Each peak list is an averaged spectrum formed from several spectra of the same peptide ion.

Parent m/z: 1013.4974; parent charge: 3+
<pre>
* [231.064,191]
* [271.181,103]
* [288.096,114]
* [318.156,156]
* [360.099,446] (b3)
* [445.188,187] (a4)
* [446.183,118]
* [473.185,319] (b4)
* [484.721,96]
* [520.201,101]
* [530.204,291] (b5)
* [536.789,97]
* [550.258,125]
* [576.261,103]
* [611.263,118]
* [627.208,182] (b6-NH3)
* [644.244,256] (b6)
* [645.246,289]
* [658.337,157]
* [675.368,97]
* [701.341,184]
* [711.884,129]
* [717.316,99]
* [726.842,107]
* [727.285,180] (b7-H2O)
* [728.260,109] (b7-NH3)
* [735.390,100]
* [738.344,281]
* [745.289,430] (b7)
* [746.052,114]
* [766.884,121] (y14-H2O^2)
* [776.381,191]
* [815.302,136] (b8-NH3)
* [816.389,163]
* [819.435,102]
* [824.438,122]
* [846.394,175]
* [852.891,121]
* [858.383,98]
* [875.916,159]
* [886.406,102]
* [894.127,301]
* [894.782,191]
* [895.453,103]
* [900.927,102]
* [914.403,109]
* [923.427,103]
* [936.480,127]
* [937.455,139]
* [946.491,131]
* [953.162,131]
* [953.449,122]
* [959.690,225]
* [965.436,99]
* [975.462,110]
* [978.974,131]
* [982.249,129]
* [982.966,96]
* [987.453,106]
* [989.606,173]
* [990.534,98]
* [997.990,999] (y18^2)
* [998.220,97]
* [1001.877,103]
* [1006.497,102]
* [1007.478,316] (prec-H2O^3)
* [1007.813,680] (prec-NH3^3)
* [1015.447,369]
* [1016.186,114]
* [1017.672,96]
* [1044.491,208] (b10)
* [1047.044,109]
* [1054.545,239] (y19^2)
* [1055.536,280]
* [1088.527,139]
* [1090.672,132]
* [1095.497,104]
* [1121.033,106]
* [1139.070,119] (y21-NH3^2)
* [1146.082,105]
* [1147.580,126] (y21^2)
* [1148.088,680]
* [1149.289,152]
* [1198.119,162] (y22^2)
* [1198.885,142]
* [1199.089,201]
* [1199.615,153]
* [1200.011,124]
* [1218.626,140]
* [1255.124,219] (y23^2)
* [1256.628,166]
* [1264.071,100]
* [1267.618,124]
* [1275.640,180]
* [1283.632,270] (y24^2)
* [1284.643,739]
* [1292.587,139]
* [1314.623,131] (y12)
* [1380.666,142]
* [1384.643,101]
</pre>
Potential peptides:
- DDEIGNTSVIPVFTVHVVDSMDAPDPIR [0.90]
Mods: none | Chemical formula: C132H208N34O46S | Calculated mass: 3037.4703 Da | Explained intensity: 34% | Bonds covered: 8 of 27 | Order taken from the database: D1-E3, S8-V9, P11-H16, V17-R28

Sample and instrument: The specimen is from Zea mays. Precursor fragmentation: CID.